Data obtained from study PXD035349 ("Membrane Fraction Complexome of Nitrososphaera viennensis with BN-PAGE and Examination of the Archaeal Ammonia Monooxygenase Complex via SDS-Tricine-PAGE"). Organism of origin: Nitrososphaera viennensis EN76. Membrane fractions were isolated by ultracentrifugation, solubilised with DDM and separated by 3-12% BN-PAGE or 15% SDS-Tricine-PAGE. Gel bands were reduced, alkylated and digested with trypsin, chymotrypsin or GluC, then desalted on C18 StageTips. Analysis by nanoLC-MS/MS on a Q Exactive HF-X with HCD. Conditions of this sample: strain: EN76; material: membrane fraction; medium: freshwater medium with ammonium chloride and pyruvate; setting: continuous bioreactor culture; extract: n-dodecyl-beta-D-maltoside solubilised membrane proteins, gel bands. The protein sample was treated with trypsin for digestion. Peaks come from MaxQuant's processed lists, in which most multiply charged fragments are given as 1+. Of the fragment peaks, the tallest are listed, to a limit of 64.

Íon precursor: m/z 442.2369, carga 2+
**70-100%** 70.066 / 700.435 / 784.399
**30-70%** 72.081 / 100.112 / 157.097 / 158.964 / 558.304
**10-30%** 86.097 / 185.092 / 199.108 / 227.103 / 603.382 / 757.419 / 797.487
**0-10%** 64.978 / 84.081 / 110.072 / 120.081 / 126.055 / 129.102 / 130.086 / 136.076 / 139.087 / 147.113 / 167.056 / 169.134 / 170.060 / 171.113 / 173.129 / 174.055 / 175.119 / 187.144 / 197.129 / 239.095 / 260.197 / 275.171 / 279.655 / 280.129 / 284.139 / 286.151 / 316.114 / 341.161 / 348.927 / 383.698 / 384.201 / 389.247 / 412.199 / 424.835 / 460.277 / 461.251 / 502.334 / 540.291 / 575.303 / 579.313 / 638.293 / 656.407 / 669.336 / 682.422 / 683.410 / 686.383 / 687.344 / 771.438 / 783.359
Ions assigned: [(70.066, "imm P"), (784.399, "y7+"), (72.081, "imm V"), (558.304, "y5+"), (687.344, "y6+"), (129.102, "y1-H2O+"), (147.113, "y1+"), (669.336, "y6-H2O+"), (275.171, "y3+"), (197.129, "b2+"), (169.134, "a2+"), (412.199, "PWGA internal"), (279.655, "y5++"), (130.086, "y1-NH3+"), (461.251, "y4+"), (84.081, "imm K-NH3"), (638.293, "PEPWGA internal"), (383.698, "y7-H2O++"), (341.161, "PWG internal")]
Putative IDs:
1) VPEPWGAK (prob. 99%)
Modified residues: none
Formula: C42H62N10O11
Calculated mass: 882.4600 Da
Intensity explained: 40%
Backbone bonds with an ion: 6 of 7
Protein match: ABC uptake transporter, substrate-binding protein (NVIE_024150, A0A060HND3)
Location: 215-222
Organism: Nitrososphaera viennensis
Precursor neutral mass: 882.459 Da
Specificity: one end was not made by the enzyme
Stretches of unproven order: G6-A7